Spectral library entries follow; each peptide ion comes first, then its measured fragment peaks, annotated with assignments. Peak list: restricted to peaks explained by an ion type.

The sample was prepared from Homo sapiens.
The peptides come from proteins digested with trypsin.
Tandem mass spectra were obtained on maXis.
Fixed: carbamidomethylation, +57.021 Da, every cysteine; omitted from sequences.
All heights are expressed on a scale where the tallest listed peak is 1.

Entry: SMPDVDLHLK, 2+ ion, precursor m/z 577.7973
[364.235,0.022] (internal LHL), [397.253,0.038] (y3), [459.759,0.046] (y8-H2O^2), [510.338,0.051] (y4), [677.327,0.263] (internal PDVDLH), [724.432,0.134] (y6)
[839.461,0.110] (y7), [936.511,1.000] (y8)
Match confidence: almost certain

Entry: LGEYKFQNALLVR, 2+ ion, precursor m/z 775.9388
[171.114,0.010] (b2), [300.156,0.028] (b3), [387.274,0.020] (y3), [463.226,0.025] (b4), [571.393,0.039] (y5), [573.306,0.022] (b5-H2O)
[591.313,0.024] (b5), [668.411,0.012] (y6-NH3), [679.881,0.011] (b12-H2O^2), [685.436,0.096] (y6), [738.387,0.064] (b6), [766.940,0.012] (prec-H2O^2)
[813.492,0.163] (y7), [943.530,0.016] (y8-NH3), [960.558,0.314] (y8), [1088.656,0.224] (y9), [1164.614,0.012] (b10), [1251.709,0.222] (y10)
[1363.751,0.020] (y11-NH3), [1376.753,0.016] (b12), [1437.772,0.113] (y12), [1550.876,1.000] (prec)
Match confidence: almost certain